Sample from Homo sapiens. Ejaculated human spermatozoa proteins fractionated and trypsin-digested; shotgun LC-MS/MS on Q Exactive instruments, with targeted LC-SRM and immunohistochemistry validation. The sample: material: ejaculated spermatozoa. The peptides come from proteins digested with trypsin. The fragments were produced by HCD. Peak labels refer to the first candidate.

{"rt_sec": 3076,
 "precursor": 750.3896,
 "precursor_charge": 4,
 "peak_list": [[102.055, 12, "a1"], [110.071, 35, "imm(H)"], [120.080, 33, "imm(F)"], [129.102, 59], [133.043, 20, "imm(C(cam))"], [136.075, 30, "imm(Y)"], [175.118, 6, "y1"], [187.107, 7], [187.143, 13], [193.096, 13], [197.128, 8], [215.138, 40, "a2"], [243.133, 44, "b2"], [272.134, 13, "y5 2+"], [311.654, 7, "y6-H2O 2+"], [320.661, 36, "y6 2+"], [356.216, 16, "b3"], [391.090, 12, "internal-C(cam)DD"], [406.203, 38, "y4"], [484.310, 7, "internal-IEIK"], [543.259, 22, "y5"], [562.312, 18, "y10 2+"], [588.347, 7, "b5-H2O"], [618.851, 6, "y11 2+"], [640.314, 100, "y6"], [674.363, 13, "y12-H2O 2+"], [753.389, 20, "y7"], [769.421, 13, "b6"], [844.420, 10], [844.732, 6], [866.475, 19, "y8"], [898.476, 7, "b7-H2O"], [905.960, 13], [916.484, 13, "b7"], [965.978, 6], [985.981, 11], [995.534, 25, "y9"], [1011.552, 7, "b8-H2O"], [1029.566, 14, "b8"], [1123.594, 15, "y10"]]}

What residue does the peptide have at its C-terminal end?
Arginine, R.

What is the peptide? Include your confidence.
ELILHYFLC(cam)DDTIEIKELLPHSSGR (99%)

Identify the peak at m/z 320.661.
The m/z 320.661 peak is y6 2+, meaning the last 6 residues (PHSSGR), charge 2+.

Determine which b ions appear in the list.
b2, b3, b6, b7 and b8.

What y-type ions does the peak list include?
y1, y4, y5, y6, y7, y8, y9, y10 and y11.

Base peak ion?
m/z 640.314, ion y6, the last 6 residues (PHSSGR), charge 1+.